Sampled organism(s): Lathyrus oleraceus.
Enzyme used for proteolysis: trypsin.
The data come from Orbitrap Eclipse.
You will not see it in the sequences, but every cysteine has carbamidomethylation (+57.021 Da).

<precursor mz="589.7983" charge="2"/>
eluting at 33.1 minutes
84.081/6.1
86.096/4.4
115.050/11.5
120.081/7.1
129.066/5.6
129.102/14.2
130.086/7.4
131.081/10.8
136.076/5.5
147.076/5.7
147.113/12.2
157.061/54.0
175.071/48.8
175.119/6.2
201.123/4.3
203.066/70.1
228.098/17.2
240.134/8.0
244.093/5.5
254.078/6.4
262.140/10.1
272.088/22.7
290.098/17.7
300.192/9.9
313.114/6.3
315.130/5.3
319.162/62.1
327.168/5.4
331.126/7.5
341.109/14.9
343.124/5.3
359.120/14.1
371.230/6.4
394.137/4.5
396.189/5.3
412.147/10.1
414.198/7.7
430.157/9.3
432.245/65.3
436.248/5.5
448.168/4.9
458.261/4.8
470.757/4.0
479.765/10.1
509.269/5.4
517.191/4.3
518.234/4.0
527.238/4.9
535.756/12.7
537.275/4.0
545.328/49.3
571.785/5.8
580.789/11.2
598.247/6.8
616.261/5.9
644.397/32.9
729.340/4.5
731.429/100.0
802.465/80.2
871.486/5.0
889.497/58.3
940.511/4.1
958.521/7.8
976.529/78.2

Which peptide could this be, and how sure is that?
  SDSSASVIIGDK - 99%

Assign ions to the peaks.
imm(K-NH3) 84.08, imm(L/I) 86.10, y1-H2O 129.10, y1-NH3 130.09, y1 147.11, a2 175.07, b2 203.07, y2 262.14, b3-H2O 272.09, b3 290.10, internal SVI 300.19, y3 319.16, b4-H2O 359.12, internal ASVI 371.23, b5-H2O 430.16, y4 432.25, y9-H2O^2+ 436.25, b5 448.17, y10-H2O^2+ 479.77, b6-H2O 517.19, y11-H2O^2+ 537.28, y5 545.33, prec-H2O^2+ 580.79, b7-H2O 616.26, y6 644.40, b8-H2O 729.34, y7 731.43, y8 802.47, y9-H2O 871.49, y9 889.50, y10-H2O 958.52, y10 976.53